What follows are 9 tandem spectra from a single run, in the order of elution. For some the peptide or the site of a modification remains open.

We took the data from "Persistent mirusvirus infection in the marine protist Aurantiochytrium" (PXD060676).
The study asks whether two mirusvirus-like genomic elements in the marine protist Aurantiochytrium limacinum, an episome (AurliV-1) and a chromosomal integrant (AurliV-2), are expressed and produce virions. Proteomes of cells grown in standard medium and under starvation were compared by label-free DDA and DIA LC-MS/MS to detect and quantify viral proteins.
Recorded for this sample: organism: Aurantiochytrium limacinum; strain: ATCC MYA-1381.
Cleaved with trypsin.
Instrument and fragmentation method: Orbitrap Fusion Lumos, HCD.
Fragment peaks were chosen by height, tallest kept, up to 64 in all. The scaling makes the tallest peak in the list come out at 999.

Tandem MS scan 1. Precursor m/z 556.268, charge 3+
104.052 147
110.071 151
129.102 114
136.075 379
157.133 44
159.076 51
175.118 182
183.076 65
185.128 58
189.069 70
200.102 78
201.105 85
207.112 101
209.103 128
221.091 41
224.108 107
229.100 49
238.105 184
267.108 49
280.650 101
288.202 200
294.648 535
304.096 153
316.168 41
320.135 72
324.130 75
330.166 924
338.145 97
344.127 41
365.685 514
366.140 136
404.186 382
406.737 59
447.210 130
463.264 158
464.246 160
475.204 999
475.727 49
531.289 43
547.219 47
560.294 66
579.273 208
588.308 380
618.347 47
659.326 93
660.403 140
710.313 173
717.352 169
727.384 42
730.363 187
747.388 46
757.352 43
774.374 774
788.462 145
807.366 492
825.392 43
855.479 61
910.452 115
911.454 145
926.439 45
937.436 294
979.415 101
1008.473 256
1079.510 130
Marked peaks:
mz,ion
110.071,immonium H
136.075,immonium Y
157.133,internal IA-CO
175.118,y1
185.128,internal IA
209.103,b2
221.091,internal YG
229.100,b4-H2O²⁺
238.105,b4²⁺
267.108,internal EH
288.202,y2
294.648,b5²⁺
320.135,b3-H2O
330.166,b6²⁺
338.145,b3
365.685,b7²⁺
447.210,a4
475.204,b4
475.727,b9²⁺
531.289,y4
588.308,y5
659.326,b6
717.352,y6
730.363,b7
757.352,y7-NH3
774.374,y7
937.436,y8
1008.473,y9
Leading candidate: HAEHIAAYGEGNELR
Assignment confidence: 99%

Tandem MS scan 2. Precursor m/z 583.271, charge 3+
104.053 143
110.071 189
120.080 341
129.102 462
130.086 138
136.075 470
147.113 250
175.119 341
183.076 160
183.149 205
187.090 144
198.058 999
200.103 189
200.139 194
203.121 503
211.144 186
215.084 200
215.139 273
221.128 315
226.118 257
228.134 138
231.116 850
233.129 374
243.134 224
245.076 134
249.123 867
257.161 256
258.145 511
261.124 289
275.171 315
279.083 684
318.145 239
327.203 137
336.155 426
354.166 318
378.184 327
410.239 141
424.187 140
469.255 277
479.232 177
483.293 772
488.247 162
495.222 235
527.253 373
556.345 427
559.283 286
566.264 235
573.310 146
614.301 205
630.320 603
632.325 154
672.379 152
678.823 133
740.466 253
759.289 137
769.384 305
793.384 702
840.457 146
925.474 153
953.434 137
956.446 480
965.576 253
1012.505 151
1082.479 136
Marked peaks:
mz,ion
104.053,immonium M
110.071,immonium H
129.102,y1-H2O
130.086,y1-NH3
147.113,y1
187.090,y3-NH3²⁺
215.084,b2-CH4SO
257.161,y2-H2O
258.145,y2-NH3
275.171,y2
279.083,b2
614.301,y12²⁺
632.325,y5
678.823,y13²⁺
769.384,y6
925.474,y8
1012.505,y9
Leading candidate: MM(ox)IESGASGVHLEDQK
Assignment confidence: 60%
Alternatives: M(ox)MIESGASGVHLEDQK 35%
Too few site-determining ions to place the modification firmly.

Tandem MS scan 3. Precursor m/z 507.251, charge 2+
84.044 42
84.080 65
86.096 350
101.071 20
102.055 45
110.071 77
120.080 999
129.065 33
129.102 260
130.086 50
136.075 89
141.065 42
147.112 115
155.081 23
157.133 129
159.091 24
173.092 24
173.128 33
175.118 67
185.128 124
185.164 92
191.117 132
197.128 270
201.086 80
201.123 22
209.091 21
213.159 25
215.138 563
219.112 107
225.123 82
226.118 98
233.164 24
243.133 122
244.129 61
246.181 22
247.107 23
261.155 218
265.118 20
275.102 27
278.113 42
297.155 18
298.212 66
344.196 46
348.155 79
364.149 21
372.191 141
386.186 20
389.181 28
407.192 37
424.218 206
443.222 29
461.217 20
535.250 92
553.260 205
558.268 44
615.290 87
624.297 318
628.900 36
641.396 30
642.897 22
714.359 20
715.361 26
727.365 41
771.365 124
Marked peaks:
mz,ion
84.044,immonium E-H2O
84.080,immonium K-NH3
86.096,immonium L/I
102.055,a1
120.080,immonium F
129.102,y1-H2O
130.086,y1-NH3
136.075,immonium Y
147.112,y1
173.092,internal AE-CO
191.117,internal FA-CO
201.086,internal AE
215.138,a2
219.112,internal FA
225.123,b2-H2O
243.133,b2
244.129,y2-NH3
261.155,y2
278.113,internal YN
348.155,internal FAE
364.149,internal AEY
372.191,b3-H2O
386.186,y6²⁺
407.192,y3-NH3
424.218,y3
535.250,y4-H2O
553.260,y4
624.297,y5
771.365,y6
Leading candidate: ELFAEYNK
Assignment confidence: 95%

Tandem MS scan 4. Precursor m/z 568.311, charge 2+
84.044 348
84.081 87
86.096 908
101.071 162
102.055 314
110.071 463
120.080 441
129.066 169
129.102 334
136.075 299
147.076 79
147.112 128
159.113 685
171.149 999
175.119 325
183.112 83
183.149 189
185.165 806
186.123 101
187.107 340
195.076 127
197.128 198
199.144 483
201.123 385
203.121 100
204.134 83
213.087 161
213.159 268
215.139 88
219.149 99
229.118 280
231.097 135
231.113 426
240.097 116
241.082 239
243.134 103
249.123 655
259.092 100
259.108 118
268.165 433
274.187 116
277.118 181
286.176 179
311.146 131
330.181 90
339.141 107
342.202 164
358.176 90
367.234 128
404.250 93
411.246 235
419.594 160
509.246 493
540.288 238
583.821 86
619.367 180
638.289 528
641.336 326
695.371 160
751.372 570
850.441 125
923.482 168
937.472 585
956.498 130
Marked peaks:
mz,ion
84.044,immonium E-H2O
86.096,immonium L/I
102.055,immonium E
136.075,immonium Y
171.149,a2
175.119,y1
199.144,b2
268.165,b3-H2O
286.176,b3
342.202,internal VLE
367.234,b4-H2O
509.246,y5
638.289,y6
751.372,y7
850.441,y8
937.472,y9
Leading candidate: VVSVLEGGYGR
Assignment confidence: 95%

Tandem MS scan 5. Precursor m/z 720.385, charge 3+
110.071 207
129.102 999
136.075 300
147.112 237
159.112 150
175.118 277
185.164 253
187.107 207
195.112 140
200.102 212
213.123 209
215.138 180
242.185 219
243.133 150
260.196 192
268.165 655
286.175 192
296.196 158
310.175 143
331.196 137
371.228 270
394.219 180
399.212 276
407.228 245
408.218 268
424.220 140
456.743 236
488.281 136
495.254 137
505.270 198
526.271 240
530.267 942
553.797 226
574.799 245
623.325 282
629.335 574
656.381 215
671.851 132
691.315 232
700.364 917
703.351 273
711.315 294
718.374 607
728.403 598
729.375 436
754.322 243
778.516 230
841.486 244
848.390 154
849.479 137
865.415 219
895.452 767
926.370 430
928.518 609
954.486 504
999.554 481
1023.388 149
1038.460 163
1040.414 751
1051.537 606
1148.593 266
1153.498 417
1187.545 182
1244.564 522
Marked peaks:
mz,ion
110.071,immonium H
175.118,y1
488.281,y4
656.381,b14²⁺
691.315,y13²⁺
778.516,b8
848.390,y7
895.452,y17²⁺
1187.545,y11
1244.564,y12
Leading candidate: AGLKPVVIHGGGPQMNDELAR
Assignment confidence: 90%

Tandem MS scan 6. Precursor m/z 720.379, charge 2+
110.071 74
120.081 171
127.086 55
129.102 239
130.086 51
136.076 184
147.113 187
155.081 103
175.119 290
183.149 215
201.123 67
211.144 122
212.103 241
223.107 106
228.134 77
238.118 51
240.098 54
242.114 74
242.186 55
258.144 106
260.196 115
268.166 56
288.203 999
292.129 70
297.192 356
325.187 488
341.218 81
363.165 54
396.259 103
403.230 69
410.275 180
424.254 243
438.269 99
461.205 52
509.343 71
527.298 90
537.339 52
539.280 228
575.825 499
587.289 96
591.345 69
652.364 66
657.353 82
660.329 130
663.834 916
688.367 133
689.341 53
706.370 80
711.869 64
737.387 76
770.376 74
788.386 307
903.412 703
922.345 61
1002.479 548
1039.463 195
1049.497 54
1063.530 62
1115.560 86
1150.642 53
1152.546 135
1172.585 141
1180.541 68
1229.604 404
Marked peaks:
mz,ion
127.086,internal PG-CO
155.081,internal PG
175.119,y1
183.149,a2
211.144,b2
212.103,internal PGG
228.134,internal GGL
268.166,b3
288.203,y2
297.192,a4
325.187,b4
403.230,y3
410.275,a5
424.254,internal PGGLV
438.269,b5
509.343,a6
537.339,b6
539.280,internal PGGLVD
652.364,b7
660.329,y5
663.834,y12²⁺
711.869,prec-NH3²⁺
770.376,y6-H2O
788.386,y6
903.412,y7
1002.479,y8
1115.560,y9
1152.546,b11
1172.585,y10
1229.604,y11
Leading candidate: LPGGLVDQQEDLR
Assignment confidence: 99%

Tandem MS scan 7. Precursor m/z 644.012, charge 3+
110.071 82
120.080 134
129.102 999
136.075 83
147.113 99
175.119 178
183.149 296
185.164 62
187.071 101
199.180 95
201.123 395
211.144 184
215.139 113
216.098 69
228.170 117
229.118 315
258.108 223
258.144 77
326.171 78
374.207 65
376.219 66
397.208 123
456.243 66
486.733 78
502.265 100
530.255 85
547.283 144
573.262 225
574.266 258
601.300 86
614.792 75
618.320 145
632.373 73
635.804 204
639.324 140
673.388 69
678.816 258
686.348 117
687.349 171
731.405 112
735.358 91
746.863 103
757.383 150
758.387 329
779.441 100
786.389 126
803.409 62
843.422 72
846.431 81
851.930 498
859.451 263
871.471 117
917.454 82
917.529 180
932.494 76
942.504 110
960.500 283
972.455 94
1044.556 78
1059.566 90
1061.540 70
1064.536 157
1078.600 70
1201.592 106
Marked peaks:
mz,ion
110.071,immonium H
120.080,immonium F
129.102,y1-H2O
136.075,immonium Y
147.113,y1
211.144,b2-NH3
228.170,b2
258.144,y2-NH3
374.207,internal PLY
376.219,y3
502.265,internal PLYQ
530.255,y5-NH3
547.283,y5
601.300,y11²⁺
618.320,y6
639.324,internal PLYQH
731.405,y7
746.863,y13²⁺
786.389,internal PLYQHF
803.409,y14²⁺
843.422,y15-NH3²⁺
846.431,y8
851.930,y15²⁺
1064.536,y10
1201.592,y11
Leading candidate: KVPLYQHFADLAGNTQK
Assignment confidence: 99%

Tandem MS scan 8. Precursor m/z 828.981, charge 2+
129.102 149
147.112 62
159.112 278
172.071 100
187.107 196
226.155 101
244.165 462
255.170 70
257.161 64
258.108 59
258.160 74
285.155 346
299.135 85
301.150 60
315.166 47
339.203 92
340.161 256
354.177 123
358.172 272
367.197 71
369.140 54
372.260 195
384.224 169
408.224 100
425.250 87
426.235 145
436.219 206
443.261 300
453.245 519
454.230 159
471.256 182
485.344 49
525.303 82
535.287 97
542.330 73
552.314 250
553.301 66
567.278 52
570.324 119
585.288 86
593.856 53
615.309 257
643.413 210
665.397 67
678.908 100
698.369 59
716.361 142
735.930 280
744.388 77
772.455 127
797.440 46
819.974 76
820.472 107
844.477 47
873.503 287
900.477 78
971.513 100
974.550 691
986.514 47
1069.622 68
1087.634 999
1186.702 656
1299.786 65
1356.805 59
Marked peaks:
mz,ion
129.102,y1-H2O
147.112,y1
159.112,a2
172.071,internal NG
187.107,b2
226.155,y2-H2O
244.165,y2
285.155,internal NGL
301.150,b3
340.161,b4-H2O
358.172,b4
372.260,y3
384.224,internal VNGL
443.261,a5
453.245,b5-H2O
454.230,b5-NH3
471.256,b5
485.344,y4
542.330,a6
552.314,b6-H2O
553.301,b6-NH3
570.324,b6
593.856,y11²⁺
643.413,y6
665.397,b7-H2O
678.908,y13²⁺
735.930,y14²⁺
772.455,y7
819.974,prec-H2O²⁺
820.472,prec-NH3²⁺
873.503,y8
974.550,y9
1069.622,y10-H2O
1087.634,y10
1186.702,y11
1299.786,y12
1356.805,y13
Leading candidate: SVNGLVLTTEGTLKPK
Assignment confidence: 99%

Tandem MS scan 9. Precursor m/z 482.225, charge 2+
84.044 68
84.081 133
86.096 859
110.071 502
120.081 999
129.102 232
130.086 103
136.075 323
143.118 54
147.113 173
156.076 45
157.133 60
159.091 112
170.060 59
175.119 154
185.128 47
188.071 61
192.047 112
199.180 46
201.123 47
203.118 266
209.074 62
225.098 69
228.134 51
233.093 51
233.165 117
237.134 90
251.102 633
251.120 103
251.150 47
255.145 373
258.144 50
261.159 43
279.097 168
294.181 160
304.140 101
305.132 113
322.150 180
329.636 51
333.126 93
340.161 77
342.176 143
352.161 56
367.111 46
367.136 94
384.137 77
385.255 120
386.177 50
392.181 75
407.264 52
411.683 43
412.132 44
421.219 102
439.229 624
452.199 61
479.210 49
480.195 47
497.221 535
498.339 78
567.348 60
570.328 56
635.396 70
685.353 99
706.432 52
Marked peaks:
mz,ion
84.081,immonium K-NH3
86.096,immonium L/I
120.081,immonium F
129.102,y1-H2O
130.086,y1-NH3
136.075,immonium Y
147.113,y1
251.102,a2
279.097,b2
294.181,y2
392.181,internal DYL
407.264,y3
570.328,y4
685.353,y5
Leading candidate: DYDYLFK
Assignment confidence: 85%